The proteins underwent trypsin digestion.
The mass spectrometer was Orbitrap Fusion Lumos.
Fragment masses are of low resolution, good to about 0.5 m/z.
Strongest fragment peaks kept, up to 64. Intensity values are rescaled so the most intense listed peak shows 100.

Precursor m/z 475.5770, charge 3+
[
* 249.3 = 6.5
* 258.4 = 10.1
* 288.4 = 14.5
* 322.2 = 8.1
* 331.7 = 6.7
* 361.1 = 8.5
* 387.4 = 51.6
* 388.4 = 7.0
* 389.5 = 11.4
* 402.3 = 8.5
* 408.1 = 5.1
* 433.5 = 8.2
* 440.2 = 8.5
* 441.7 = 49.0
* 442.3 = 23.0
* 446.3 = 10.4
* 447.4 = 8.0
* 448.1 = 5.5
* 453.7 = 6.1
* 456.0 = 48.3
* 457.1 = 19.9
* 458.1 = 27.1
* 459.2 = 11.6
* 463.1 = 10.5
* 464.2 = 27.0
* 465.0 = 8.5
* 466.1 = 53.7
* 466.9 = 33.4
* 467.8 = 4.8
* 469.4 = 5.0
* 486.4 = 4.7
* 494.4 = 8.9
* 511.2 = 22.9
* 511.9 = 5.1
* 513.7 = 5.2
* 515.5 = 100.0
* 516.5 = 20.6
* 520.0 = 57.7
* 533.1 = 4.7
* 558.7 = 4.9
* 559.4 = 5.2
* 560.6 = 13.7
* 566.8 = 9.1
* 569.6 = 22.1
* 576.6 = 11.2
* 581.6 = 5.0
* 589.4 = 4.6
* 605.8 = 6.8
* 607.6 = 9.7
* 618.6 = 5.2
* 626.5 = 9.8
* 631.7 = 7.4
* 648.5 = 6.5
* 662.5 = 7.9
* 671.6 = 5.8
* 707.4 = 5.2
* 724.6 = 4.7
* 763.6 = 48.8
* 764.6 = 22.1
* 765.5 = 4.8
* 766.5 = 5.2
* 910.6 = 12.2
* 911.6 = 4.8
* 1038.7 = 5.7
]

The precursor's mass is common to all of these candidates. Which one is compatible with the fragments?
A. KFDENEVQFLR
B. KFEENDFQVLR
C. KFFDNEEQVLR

Option B.

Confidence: confident
Assignments:
| m/z | ion |
|---|---|
| 288.4 | y2 |
| 387.4 | y3 |
| 515.5 | y4 |
| 662.5 | y5 |
| 389.5 | y6(2+) |
| 446.3 | y7(2+) |
| 648.5 | b5 |
| 763.6 | b6 |
| 910.6 | b7 |
| 456.0 | b7(2+) |
| 1038.7 | b8 |
| 520.0 | b8(2+) |
| 569.6 | b9(2+) |
| 560.6 | b9-18(2+) |
| 258.4 | b2-18 or y4(2+) |
| 511.2 | y8(2+) or b8-18(2+) |
| 516.5 | y4 M+1 |
| 764.6 | b6 M+1 |
| 911.6 | b7 M+1 |